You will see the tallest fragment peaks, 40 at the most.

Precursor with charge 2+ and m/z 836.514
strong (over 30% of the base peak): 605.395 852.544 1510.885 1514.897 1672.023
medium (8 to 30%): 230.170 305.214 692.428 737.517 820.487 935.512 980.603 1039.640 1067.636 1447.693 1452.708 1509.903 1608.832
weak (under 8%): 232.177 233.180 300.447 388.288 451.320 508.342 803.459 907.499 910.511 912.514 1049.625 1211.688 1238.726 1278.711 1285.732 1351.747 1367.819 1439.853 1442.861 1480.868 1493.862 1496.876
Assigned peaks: 451.32 [y1 +K(+304.21)], 508.34 [y2 +G], 605.40 [y3 +P], 692.43 [y4 +S], 820.49 [y5 +Q], 935.51 [y6 +D], 737.52 [b1 +(+304.21)-K(+304.21)], 852.54 [b2 +D], 980.60 [b3 +Q], 1067.64 [b4 +S], 803.46 [y5-NH3], 1049.63 [b4-H2O], 1039.64 [a4], 1672.02 [p], 305.21 [tag ion]
Top candidate: (+304.21)-K(+304.21)DQSPGK(+304.21)
P(correct): 0.99
Next best: none close
Molecular formula: C55[13C]21H129N13[15N]6O21; Share of listed intensity explained: 48%; Backbone bonds with an ion: 6 of 6; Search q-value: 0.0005; Protein match: Myosin-7 (MYH7, P12883); Position in protein: 207-213; Species: Homo sapiens

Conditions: Source species: Homo sapiens. Digestion protease: trypsin. Data acquired on Q Exactive HF-X. Multiply charged fragments may be listed at their singly charged m/z, since the data were charge-deconvoluted.